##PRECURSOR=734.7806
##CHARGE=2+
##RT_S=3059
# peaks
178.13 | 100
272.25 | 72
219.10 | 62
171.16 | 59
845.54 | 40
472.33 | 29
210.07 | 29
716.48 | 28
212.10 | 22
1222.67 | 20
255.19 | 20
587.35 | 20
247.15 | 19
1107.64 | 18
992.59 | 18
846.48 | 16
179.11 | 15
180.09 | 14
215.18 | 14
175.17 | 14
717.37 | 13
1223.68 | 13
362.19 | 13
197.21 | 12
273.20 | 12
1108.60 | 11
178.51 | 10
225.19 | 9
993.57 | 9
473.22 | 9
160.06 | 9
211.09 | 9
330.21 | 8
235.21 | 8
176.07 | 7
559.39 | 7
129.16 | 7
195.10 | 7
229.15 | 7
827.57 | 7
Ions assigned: 175.17 is y1+, 272.25 is y2+, 472.33 is y4+, 587.35 is y5+, 716.48 is y6+, 845.54 is y7+, 992.59 is y8+, 1107.64 is y9+, 1222.67 is y10+, 247.15 is b2+, 362.19 is b3+, 255.19 is y2-NH3+, 827.57 is y7-H2O+, 229.15 is b2-H2O+, 219.10 is a2+, 473.22 is y4+ iso1, 717.37 is y6+ iso1, 846.48 is y7+ iso1, 993.57 is y8+ iso1, 1108.60 is y9+ iso1, 1223.68 is y10+ iso1
Likeliest peptide: DMDDFEEDAEPR (0.99)
PTMs: none; Elemental formula: C59H85N15O27S; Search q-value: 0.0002; Measured neutral mass: 1467.547 Da

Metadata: Enzymatic digestion was performed using trypsin. Peptides were fragmented with HCD. Fragments were measured at unit resolution, so match them within 0.5 m/z.